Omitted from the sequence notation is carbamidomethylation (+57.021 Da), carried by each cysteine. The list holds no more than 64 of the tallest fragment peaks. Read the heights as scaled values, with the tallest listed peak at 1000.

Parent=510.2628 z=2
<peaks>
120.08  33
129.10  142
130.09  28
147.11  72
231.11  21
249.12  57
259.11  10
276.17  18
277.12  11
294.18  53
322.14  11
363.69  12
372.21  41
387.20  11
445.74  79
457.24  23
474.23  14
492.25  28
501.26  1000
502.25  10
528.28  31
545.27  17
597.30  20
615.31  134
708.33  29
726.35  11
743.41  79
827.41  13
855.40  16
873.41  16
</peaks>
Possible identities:
* EFKSAYFK (very high)
PTMs: none | Molecular formula: C50H70N10O13 | Calculated mass: 1018.5124 Da | Error: -1.3 ppm | Measured neutral mass: 1018.511 Da | Order not fixed by the main ion series: none
Interpreted peaks: 147.11 (y1) | 294.18 (y2) | 457.24 (y3) | 528.28 (y4) | 615.31 (y5) | 743.41 (y6) | 372.21 (y6^2) | 445.74 (y7^2) | 277.12 (b2) | 726.35 (b6) | 873.41 (b7) | 129.10 (y1-H2O) | 130.09 (y1-NH3) | 276.17 (y2-H2O) | 597.30 (y5-H2O) | 363.69 (y6-NH3^2) | 259.11 (b2-H2O) | 387.20 (b3-H2O) | 474.23 (b4-H2O) | 545.27 (b5-H2O) | 708.33 (b6-H2O) | 855.40 (b7-H2O) | 249.12 (a2) | 501.26 (prec-H2O^2) | 322.14 (SAY internal) | 120.08 (F immonium)

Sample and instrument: Conditions of this sample: run type: standard. Fragmented by HCD. Source: synthetic peptides.